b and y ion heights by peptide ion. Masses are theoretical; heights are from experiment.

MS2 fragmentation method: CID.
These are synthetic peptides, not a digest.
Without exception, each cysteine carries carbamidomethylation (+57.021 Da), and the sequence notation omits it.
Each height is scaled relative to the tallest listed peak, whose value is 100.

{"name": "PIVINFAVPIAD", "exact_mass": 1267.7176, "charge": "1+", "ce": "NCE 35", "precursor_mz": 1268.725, "peaks": [[415.219, 3, "y4"], [423.297, 3, "b4"], [514.287, 2, "y5"], [537.340, 3, "b5"], [684.408, 9, "b6"], [755.445, 22, "b7"], [846.436, 2, "y8"], [854.513, 100, "b8"], [951.566, 3, "b9"], [1064.650, 14, "b10"], [1135.687, 21, "b11"]]}

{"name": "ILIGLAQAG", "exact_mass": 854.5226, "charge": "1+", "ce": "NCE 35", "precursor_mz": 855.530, "peaks": [[397.281, 5, "b4"], [459.256, 2, "y5"], [510.365, 7, "b5"], [516.278, 5, "y6"], [581.402, 18, "b6"], [629.362, 13, "y7"], [709.461, 44, "b7"], [742.446, 4, "y8"], [780.498, 100, "b8"]]}

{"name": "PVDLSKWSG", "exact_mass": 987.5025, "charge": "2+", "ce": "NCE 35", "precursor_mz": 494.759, "peaks": [[163.071, 3, "y2"], [197.128, 27, "b2"], [312.155, 26, "b3"], [349.151, 7, "y3"], [413.727, 9, "b7^2+"], [425.239, 15, "b4"], [457.243, 22, "b8^2+"], [477.246, 13, "y4"], [512.271, 7, "b5"], [564.278, 29, "y5"], [640.366, 10, "b6"], [677.362, 17, "y6"], [792.389, 100, "y7"], [826.446, 8, "b7"], [891.457, 10, "y8"]]}

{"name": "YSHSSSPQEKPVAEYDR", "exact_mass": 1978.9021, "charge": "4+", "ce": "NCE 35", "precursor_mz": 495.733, "peaks": [[175.119, 5, "y1"], [227.108, 3, "y3^2+"], [290.146, 4, "y2"], [291.630, 1, "y4^2+"], [325.132, 2, "b6^2+"], [326.507, 1, "y8^3+"], [327.148, 4, "y5^2+"], [373.659, 2, "b7^2+"], [377.840, 1, "b10^3+"], [388.162, 1, "b3"], [410.191, 2, "b11^3+"], [425.209, 3, "y7^2+"], [437.688, 15, "b8^2+"], [443.214, 7, "b12^3+"], [444.558, 100, "y11^3+"], [453.209, 27, "y3"], [466.893, 12, "b13^3+"], [473.569, 12, "y12^3+"], [475.194, 7, "b4"], [489.256, 19, "y8^2+"], [502.209, 2, "b9^2+"], [509.907, 6, "b14^3+"], [553.777, 29, "y9^2+"], [562.226, 4, "b5"], [564.262, 3, "b15^3+"], [566.257, 2, "b10^2+"], [577.276, 3, "y15^3+"], [582.252, 13, "y4"], [602.604, 3, "b16^3+"], [606.287, 2, "y16^3+"], [614.783, 3, "b11^2+"], [617.807, 12, "y10^2+"], [649.258, 27, "b6"], [653.289, 5, "y5"], [664.318, 20, "b12^2+"], [666.333, 12, "y11^2+"], [699.836, 26, "b13^2+"], [764.357, 13, "b14^2+"], [849.410, 2, "y7"]]}

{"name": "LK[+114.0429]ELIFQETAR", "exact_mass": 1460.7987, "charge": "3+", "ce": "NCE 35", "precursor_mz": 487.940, "peaks": [[175.119, 4, "y1"], [238.627, 1, "y4^2+"], [243.140, 4, "b3^2+"], [246.156, 9, "y2"], [302.656, 15, "y5^2+"], [347.204, 31, "y3"], [356.229, 18, "b2"], [376.190, 91, "y6^2+"], [429.758, 32, "b6^2+"], [432.732, 4, "y7^2+"], [476.246, 84, "y4"], [493.787, 4, "b7^2+"], [553.796, 5, "y9^2+"], [558.308, 31, "b8^2+"], [598.356, 19, "b4"], [604.305, 55, "y5"], [608.832, 7, "b9^2+"], [644.351, 2, "b10^2+"], [674.865, 3, "y10^2+"], [711.440, 100, "b5"], [751.373, 21, "y6"], [858.508, 15, "b6"], [986.567, 1, "b7"]]}

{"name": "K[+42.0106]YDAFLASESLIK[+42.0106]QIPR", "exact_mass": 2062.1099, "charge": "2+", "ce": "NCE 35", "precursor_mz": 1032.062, "peaks": [[334.176, 3, "b2"], [385.256, 17, "y3"], [449.203, 6, "b3"], [513.314, 34, "y4"], [520.240, 4, "b4"], [667.309, 7, "b5"], [683.420, 100, "y5"], [780.393, 14, "b6"], [796.504, 43, "y6"], [851.430, 21, "b7"], [865.478, 4, "y15^2+"], [909.588, 18, "y7"], [938.462, 7, "b8"], [996.620, 44, "y8"], [1067.504, 10, "b9"], [1125.663, 21, "y9"], [1154.536, 7, "b10"], [1212.695, 58, "y10"], [1267.620, 13, "b11"], [1283.732, 45, "y11"], [1380.705, 33, "b12"], [1396.816, 25, "y12"], [1543.884, 9, "y13"], [1550.810, 20, "b13"], [1614.921, 3, "y14"], [1678.869, 17, "b14"], [1729.948, 4, "y15"], [1791.953, 49, "b15"]]}

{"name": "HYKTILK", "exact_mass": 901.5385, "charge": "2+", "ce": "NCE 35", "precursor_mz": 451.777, "peaks": [[147.113, 20, "y1"], [260.197, 20, "y2"], [301.130, 53, "b2"], [301.715, 13, "y5^2+"], [373.281, 7, "y3"], [378.724, 20, "b6^2+"], [383.247, 7, "y6^2+"], [429.224, 40, "b3"], [474.329, 13, "y4"], [602.424, 60, "y5"], [643.356, 27, "b5"], [756.440, 100, "b6"], [765.487, 60, "y6"]]}

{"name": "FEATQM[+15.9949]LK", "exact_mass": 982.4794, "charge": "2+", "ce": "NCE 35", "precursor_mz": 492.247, "peaks": [[260.197, 2, "y2"], [277.118, 46, "b2"], [348.155, 8, "b3"], [407.232, 3, "y3"], [449.203, 2, "b4"], [535.291, 7, "y4"], [577.262, 1, "b5"], [636.339, 15, "y5"], [707.376, 100, "y6"], [836.418, 4, "y7"], [837.381, 4, "b7"]]}